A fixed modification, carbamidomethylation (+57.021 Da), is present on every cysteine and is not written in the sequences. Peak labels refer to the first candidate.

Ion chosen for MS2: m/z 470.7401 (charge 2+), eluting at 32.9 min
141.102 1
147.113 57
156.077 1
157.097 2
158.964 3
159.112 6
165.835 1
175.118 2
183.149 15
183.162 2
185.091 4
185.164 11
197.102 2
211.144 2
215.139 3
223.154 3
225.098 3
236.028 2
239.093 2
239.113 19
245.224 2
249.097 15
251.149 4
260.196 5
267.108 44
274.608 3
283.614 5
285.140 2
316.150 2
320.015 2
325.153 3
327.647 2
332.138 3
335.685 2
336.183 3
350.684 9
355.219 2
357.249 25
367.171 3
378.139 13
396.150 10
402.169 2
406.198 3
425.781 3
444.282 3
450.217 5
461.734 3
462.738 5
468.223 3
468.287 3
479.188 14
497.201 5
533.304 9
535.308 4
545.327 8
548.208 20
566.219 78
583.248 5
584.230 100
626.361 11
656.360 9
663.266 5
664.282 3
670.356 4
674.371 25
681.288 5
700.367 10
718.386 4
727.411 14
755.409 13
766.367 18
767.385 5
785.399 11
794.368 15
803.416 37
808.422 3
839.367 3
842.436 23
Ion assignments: 147.113 [y1], 157.097 [SP-CO internal], 183.149 [PI-CO internal], 185.091 [SP internal], 211.144 [PI internal], 239.113 [a2], 249.097 [b2-H2O], 260.196 [y2], 267.108 [b2], 283.614 [b5-H2O++], 332.138 [b6-H2O++], 357.249 [y3], 378.139 [b3-H2O], 396.150 [b3], 444.282 [y4], 461.734 [precursor-H2O++], 479.188 [b4-H2O], 497.201 [b4], 545.327 [y5], 566.219 [b5-H2O], 584.230 [b5], 656.360 [y6-H2O], 663.266 [b6-H2O], 674.371 [y6], 681.288 [b6], 766.367 [a7], 785.399 [y7-H2O], 794.368 [b7], 803.416 [y7]
Interpretation: HEETSPIK [0.99]
Monoisotopic mass: 939.4662 Da | Mass error: -0.5 ppm | Cleavages seen: 7 of 7 | Organism: Bdellovibrio bacteriovorus

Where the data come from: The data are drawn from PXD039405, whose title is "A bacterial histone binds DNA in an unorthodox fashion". The sample: organism: Bdellovibrio bacteriovorus; material: cells; extract: whole cell extract; method: Q Exactive, HCD, 120 min gradient. The proteins were cleaved with trypsin. Tandem mass spectra were obtained by HCD.